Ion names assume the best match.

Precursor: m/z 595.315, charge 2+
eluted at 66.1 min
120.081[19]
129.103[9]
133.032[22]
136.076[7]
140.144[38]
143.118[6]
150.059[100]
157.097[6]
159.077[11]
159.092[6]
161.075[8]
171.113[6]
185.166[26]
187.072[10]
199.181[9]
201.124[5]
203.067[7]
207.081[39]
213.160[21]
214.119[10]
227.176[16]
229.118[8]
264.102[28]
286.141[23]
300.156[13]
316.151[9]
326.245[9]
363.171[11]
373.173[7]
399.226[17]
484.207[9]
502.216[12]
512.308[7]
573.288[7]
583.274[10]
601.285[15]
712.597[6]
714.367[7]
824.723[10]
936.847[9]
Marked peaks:
150.059  y_1
207.081  y_2
264.102  y_3
363.171  y_4
203.067  b_2
316.151  b_3
373.173  b_4
502.216  b_5
601.285  b_6
714.367  b_7
484.207  b_5-H2O
583.274  b_6-H2O
573.288  a_6
129.103  internal VG-CO
143.118  internal IG-CO
157.097  internal VG
159.077  internal GE-CO
171.113  internal IG
185.166  internal VI-CO
187.072  internal GE
199.181  internal IL-CO
201.124  internal DI-CO
213.160  internal VI
214.119  internal VGG
227.176  internal IL
229.118  internal DI
286.141  internal DIG
300.156  internal IGE
326.245  internal VIL
399.226  internal IGEV
Best match: SDIGEVILVGGM
Conf.: firm
Molecular formula: C51H88N12O18S; Theoretical neutral mass: 1188.6060 Da; Intensity explained: 78%; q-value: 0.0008; Termini: one end was not made by the enzyme

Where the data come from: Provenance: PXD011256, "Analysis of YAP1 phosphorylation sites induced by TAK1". The sample was obtained from Homo sapiens. Sample conditions: strain: HEK293T; material: cells; genotype: Flag-YAP with HA-TAK1 kinase-dead overexpression; extract: anti-Flag immunoprecipitate (YAP). The sample was digested using trypsin. Data were collected with HCD fragmentation on LTQ Orbitrap Elite.